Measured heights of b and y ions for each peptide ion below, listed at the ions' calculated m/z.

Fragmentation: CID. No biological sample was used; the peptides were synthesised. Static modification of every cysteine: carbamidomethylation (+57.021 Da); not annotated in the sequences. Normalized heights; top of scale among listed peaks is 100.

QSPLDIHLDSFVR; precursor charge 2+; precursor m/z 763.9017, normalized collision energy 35
274.187 2 y2
313.151 1 b3
396.206 1 b7++
421.256 3 y3
426.235 1 b4
437.233 3 y7++
493.775 14 y8++
508.288 28 y4
510.261 1 b9++
541.262 4 b5
551.288 5 y9++
553.777 1 b10++
607.830 1 y10++
623.315 19 y5
627.312 1 b11++
654.346 7 b6
656.356 100 y11++
699.872 10 y12++
736.399 29 y6
791.405 3 b7
873.458 55 y7
904.489 4 b8
986.542 36 y8
1019.516 5 b9
1101.569 7 y9
1106.548 1 b10
1214.653 1 y10
1253.616 1 b11
1311.706 9 y11
1352.684 3 b12
1398.738 1 y12

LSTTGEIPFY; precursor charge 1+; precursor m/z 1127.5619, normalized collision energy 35
329.150 1 y2
403.219 1 b4
460.240 1 b5
539.286 16 y4
589.283 15 b6
702.367 100 b7
725.350 1 y6
799.420 4 b8
826.398 5 y7
927.446 4 y8
946.488 33 b9
1014.478 1 y9

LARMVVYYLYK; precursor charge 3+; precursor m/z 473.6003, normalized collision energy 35
147.113 2 y1
171.118 1 b3++
185.128 4 b2
212.134 1 y3++
236.639 2 b4++
286.173 22 b5++
293.665 11 y4++
310.176 11 y2
335.707 48 b6++
341.230 5 b3
375.197 74 y5++
417.239 33 b7++
423.260 24 y3
424.731 30 y6++
474.265 1 y7++
498.770 11 b8++
555.312 9 b9++
571.338 46 b5
586.324 54 y4
617.836 8 y9++
636.844 6 b10++
653.355 25 y10++
670.407 49 b6
749.387 100 y5
833.470 7 b7
848.455 23 y6
947.524 1 y7
996.534 2 b8
1109.618 1 b9

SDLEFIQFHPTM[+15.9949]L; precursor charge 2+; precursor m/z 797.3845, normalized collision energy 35
279.137 3 y2
316.150 5 b3
380.185 4 y3
381.186 1 y6++
445.193 12 b4
445.215 12 y7++
477.238 26 y4
501.758 1 y8++
559.269 1 b9++
575.292 5 y9++
592.261 31 b5
607.796 1 b10++
614.297 38 y5
639.813 5 y10++
658.320 2 b11++
696.355 21 y11++
705.345 61 b6
731.837 40 b12++
753.869 16 y12++
761.365 57 y6
833.404 19 b7
889.424 100 y7
980.472 43 b8
1002.508 54 y8
1117.531 36 b9
1149.576 45 y9
1214.584 1 b10
1278.619 9 y10
1315.632 5 b11
1391.703 1 y11
1462.667 1 b12
1506.730 1 y12

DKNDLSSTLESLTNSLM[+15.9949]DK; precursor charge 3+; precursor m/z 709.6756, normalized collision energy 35
205.091 1 y3++
237.103 1 b4++
244.129 5 b2
262.140 9 y2
293.645 3 b5++
305.149 1 y5++
337.161 1 b6++
358.172 4 b3
362.171 5 y6++
409.175 17 y3
412.695 4 y7++
431.201 20 b8++
469.237 8 y8++
473.199 9 b4
487.743 7 b9++
512.753 7 y9++
522.259 27 y4
552.264 18 b10++
577.274 19 y10++
586.283 29 b5
595.780 40 b11++
609.291 42 y5
633.816 23 y11++
652.322 100 b12++
673.315 68 b6
684.340 35 y12++
723.334 37 y6
727.856 20 y13++
759.868 19 b14++
760.347 16 b7
803.384 34 b15++
824.382 92 y7
827.914 11 y15++
859.926 39 b16++
861.395 26 b8
885.427 22 y16++
933.443 85 b17++
937.466 22 y8
974.479 15 b9
990.957 41 b18++
1006.496 18 y18++
1024.498 12 y9
1103.521 10 b10
1153.541 9 y10
1190.554 7 b11
1266.625 3 y11
1303.638 2 b12
1367.672 1 y12
1404.685 1 b13
1541.736 1 y14

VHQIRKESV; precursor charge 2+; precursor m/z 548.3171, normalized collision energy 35
205.118 2 y2
237.135 37 b2
239.642 1 b4++
334.161 1 y3
365.193 15 b3
366.224 1 y6++
381.740 4 b6++
430.253 7 y7++
446.262 34 b7++
462.256 4 y4
478.277 3 b4
489.778 16 b8++
498.783 100 y8++
618.357 10 y5
634.378 5 b5
731.441 17 y6
762.473 6 b6
859.500 61 y7
891.516 1 b7
996.559 1 y8

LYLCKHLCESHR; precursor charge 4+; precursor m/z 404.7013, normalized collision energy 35
156.593 1 y2++
175.119 2 y1
200.109 5 y3++
230.099 1 y5+++
264.630 1 y4++
267.794 1 y6+++
272.479 1 b6+++
277.155 7 b2
310.174 1 b7+++
312.178 3 y2
313.480 3 y7+++
339.686 1 b5++
344.645 2 y5++
356.179 1 y8+++
363.518 1 b8+++
390.239 2 b3
399.210 2 y3
401.187 1 y6++
408.215 1 b6++
409.522 1 y9+++
435.542 2 b10+++
447.217 100 y10+++
469.717 3 y7++
481.229 1 b11+++
501.571 44 y11+++
528.253 4 y4
533.764 6 y8++
544.773 1 b8++
550.269 1 b4
609.294 5 b9++
613.779 10 y9++
652.810 1 b10++
670.322 1 y10++
678.364 1 b5
688.283 1 y5
721.339 1 b11++
751.853 1 y11++
801.367 1 y6
815.423 1 b6
938.426 1 y7